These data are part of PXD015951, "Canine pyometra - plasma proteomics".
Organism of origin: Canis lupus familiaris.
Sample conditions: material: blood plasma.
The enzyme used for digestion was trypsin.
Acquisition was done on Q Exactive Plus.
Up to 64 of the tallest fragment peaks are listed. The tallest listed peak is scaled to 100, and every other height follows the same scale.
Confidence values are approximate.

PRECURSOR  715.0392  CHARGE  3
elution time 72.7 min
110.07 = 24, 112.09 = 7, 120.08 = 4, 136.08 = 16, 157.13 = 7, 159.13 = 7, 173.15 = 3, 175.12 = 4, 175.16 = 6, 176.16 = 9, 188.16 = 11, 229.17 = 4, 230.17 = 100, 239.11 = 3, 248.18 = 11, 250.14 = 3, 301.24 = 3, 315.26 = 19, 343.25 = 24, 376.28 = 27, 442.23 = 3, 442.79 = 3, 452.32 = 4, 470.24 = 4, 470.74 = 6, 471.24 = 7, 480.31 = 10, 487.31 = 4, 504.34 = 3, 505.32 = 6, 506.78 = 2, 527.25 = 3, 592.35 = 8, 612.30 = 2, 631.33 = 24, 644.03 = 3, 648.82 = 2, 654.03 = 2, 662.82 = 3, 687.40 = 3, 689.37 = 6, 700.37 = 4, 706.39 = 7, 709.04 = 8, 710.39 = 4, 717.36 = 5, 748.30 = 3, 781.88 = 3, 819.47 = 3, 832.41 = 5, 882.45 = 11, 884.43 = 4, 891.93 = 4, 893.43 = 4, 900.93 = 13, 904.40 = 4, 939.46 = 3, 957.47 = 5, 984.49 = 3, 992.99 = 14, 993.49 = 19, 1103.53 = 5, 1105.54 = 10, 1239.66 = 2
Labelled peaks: none made
Best match: not identified